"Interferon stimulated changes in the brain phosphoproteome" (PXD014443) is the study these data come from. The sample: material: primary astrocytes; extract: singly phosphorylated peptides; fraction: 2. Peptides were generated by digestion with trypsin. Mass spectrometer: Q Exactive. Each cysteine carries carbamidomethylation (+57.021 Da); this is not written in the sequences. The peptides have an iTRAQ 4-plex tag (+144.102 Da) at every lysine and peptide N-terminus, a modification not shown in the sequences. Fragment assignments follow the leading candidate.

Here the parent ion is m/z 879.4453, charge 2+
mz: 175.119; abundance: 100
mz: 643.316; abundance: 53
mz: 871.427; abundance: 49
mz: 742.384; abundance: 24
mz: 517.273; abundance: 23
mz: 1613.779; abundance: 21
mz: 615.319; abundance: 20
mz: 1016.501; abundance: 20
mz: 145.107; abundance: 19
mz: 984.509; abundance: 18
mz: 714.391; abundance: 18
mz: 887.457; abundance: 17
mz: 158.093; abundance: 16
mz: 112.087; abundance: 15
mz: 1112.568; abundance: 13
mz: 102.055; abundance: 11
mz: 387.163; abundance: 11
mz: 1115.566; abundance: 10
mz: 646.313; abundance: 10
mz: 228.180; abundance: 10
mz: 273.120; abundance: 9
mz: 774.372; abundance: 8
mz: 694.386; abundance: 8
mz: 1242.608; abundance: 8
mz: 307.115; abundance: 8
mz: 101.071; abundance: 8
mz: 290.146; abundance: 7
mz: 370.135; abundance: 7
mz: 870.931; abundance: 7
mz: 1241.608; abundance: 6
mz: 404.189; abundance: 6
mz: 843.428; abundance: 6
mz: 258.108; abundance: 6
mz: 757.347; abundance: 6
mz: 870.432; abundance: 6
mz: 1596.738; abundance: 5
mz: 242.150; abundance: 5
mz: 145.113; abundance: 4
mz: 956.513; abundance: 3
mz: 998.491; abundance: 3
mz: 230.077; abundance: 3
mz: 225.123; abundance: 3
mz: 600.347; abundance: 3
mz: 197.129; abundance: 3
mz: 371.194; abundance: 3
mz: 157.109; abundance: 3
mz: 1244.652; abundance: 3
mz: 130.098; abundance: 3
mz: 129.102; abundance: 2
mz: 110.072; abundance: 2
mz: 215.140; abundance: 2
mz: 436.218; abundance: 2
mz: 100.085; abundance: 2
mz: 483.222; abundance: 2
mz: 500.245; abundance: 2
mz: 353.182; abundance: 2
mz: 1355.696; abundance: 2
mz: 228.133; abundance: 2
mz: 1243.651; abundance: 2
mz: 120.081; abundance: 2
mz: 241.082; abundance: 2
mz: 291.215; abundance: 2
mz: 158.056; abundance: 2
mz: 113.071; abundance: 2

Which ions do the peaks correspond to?
y1 +R: 175.119
y4 +EVN: 517.273
y5 +E: 646.313
y6 +Q: 774.372
y7 +L: 887.457
b4: 615.319
b6 +QQ: 871.427
b7 +L: 984.509
b8 +Q: 1112.568
b9 +E: 1241.608
y1-H2O: 157.109
y1-NH3: 158.093
y4-NH3: 500.245
y6-NH3: 757.347
y8-NH3: 998.491
p-H2O^2+: 870.432
p-NH3^2+: 870.931
int QV: 228.133
int QL: 242.150
int EQ: 258.108
int LQE-H2O: 353.182
int LQE: 371.194
imm Q: 101.071
imm E: 102.055
imm R-NH3: 112.087
b9 M+1: 1242.608

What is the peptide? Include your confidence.
NEQVQQLQEEVNR (99%)